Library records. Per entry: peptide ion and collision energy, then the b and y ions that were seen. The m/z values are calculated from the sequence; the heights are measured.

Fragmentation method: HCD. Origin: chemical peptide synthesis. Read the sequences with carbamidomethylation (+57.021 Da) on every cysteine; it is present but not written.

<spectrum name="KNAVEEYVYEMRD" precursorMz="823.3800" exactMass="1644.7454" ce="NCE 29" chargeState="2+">
<mz_values>243.145 290.146 314.182 413.251 421.186 542.293 550.229 671.336 713.292 756.861 812.361 834.399 933.468 975.424 1104.467 1225.573 1233.509 1332.578 1403.615 1517.658</mz_values>
<intensity_values>24 6 22 27 45 16 18 8 43 14 41 16 14 65 51 8 100 41 43 29</intensity_values>
<label>"b2" "y2" "b3" "b4" "y3" "b5" "y4" "b6" "y5" "b12^2" "y6" "b7" "b8" "y7" "y8" "b10" "y9" "y10" "y11" "y12"</label>
</spectrum>

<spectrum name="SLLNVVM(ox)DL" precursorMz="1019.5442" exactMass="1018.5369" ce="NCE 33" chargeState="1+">
<mz_values>201.123 314.207 394.164 428.250 493.233 527.319 592.301 626.387 706.344 773.423 819.428 888.450</mz_values>
<intensity_values>74 52 71 94 33 100 4 17 3 3 2 2</intensity_values>
<label>"b2" "b3" "y3" "b4" "y4" "b5" "y5" "b6" "y6" "b7" "y7" "b8"</label>
</spectrum>

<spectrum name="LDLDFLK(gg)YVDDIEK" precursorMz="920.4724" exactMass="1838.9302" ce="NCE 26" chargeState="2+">
<mz_values>147.113 229.118 276.155 389.239 457.229 504.266 604.298 619.293 692.361 717.382 718.362 749.875 806.417 881.425 959.520 1122.583 1123.563 1221.651 1236.647 1336.678 1383.715 1498.742</mz_values>
<intensity_values>11 11 17 6 28 19 23 27 17 26 25 13 39 100 35 8 66 15 33 10 17 13</intensity_values>
<label>"y1" "b2" "y2" "y3" "b4" "y4" "b5" "y5" "y10^2" "b6" "y6" "y11^2" "y12^2" "y7" "b7" "b8" "y8" "b9" "y9" "b10" "y10" "y11"</label>
</spectrum>

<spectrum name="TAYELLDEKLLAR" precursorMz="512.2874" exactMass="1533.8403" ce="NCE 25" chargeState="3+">
<mz_values>173.092 336.155 359.240 365.235 422.748 472.324 479.290 535.832 600.353 681.885 717.404 729.462 844.489 957.573 1070.657</mz_values>
<intensity_values>18 1 2 3 2 2 5 14 19 100 13 2 3 2 1</intensity_values>
<label>"b2" "b3" "y3" "y6^2" "y7^2" "y4" "y8^2" "y9^2" "y10^2" "y11^2" "y12^2" "y6" "y7" "y8" "y9"</label>
</spectrum>

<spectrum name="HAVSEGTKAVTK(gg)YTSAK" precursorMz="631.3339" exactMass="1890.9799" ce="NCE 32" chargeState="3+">
<mz_values>147.113 209.103 218.150 305.182 308.172 406.230 441.227 456.743 490.762 524.246 569.293 581.268 605.843 662.354 682.315 684.878 792.915 810.410 811.431 842.449 873.444 877.968 912.479 1011.547 1082.584</mz_values>
<intensity_values>34 100 17 21 17 15 34 8 16 10 30 11 10 11 35 15 25 13 21 63 14 52 72 43 56</intensity_values>
<label>"y1" "b2" "y2" "y3" "b3" "y4" "b9^2" "y7^2" "b10^2" "b5" "y5" "b6" "y10^2" "b12^2" "b7" "y12^2" "y14^2" "b8" "y6" "y15^2" "b16^2" "y16^2" "y7" "y8" "y9"</label>
</spectrum>

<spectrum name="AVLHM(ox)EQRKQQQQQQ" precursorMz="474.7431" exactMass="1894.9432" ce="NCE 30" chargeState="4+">
<mz_values>147.076 171.113 275.135 284.197 421.256 455.907 491.250 498.593 538.258 541.279 583.965 600.316 619.327 683.356 697.334 738.355 747.386 811.415</mz_values>
<intensity_values>100 94 5 8 14 8 14 21 18 71 71 6 11 24 13 7 33 18</intensity_values>
<label>"y1" "b2" "y2" "b3" "b4" "b11^3" "b8^2" "b12^3" "y12^3" "b13^3" "b14^3" "y9^2" "b10^2" "b11^2" "b6" "y11^2" "b12^2" "b13^2"</label>
</spectrum>

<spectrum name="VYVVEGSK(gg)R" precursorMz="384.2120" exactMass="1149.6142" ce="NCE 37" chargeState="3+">
<mz_values>175.119 252.648 263.139 362.207 417.257 504.289 526.280 561.310 690.353 789.421 888.490</mz_values>
<intensity_values>39 3 62 9 7 30 3 91 100 56 6</intensity_values>
<label>"y1" "y3^2" "b2" "b3" "y2" "y3" "y8^2" "y4" "y5" "y6" "y7"</label>
</spectrum>

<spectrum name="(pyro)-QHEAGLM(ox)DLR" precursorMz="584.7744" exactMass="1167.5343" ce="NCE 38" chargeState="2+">
<mz_values>175.119 249.098 288.203 378.141 403.230 449.178 506.199 550.265 619.283 663.349 720.371 791.408 920.451</mz_values>
<intensity_values>13 100 69 45 4 12 15 3 2 2 8 8 4</intensity_values>
<label>"y1" "b2" "y2" "b3" "y3" "b4" "b5" "y4" "b6" "y5" "y6" "y7" "y8"</label>
</spectrum>

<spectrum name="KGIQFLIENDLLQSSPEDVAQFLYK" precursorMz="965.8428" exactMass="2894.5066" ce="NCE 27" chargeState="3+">
<mz_values>147.113 299.208 310.176 423.260 427.266 522.298 570.329 574.335 579.811 605.311 636.353 648.827 687.419 692.895 698.387 756.372 756.925 769.424 800.503 812.914 843.957 868.493 929.545 983.520 1043.588 1112.562 1158.615 1209.615 1237.134 1271.699 1296.647 1383.679 1511.738 1599.874 1624.822 1686.906</mz_values>
<intensity_values>6 2 16 10 4 2 15 5 37 52 23 9 15 11 11 4 8 18 26 3 2 7 9 11 3 6 32 100 2 38 26 34 10 3 3 5</intensity_values>
<label>"y1" "b3" "y2" "y3" "b4" "b9^2" "y4" "b5" "b10^2" "y10^2" "b11^2" "y11^2" "b6" "b12^2" "y5" "y13^2" "b13^2" "y6" "b7" "y14^2" "b15^2" "y7" "b8" "y8" "b9" "y9" "b10" "y10" "b22^2" "b11" "y11" "y12" "y13" "b14" "y14" "b15"</label>
</spectrum>

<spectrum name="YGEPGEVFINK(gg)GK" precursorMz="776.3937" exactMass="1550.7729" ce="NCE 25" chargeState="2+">
<mz_values>204.134 221.092 350.135 446.272 447.187 560.315 601.830 633.251 666.351 673.399 694.862 732.320 820.468 879.388 919.536 992.472 1048.579 1105.600 1202.653 1348.653</mz_values>
<intensity_values>3 9 9 2 1 8 100 5 3 7 2 5 20 2 11 1 3 6 23 1</intensity_values>
<label>"y2" "b2" "b3" "y3" "b4" "y4" "y10^2" "b6" "y11^2" "y5" "y12^2" "b7" "y6" "b8" "y7" "b9" "y8" "y9" "y10" "b11"</label>
</spectrum>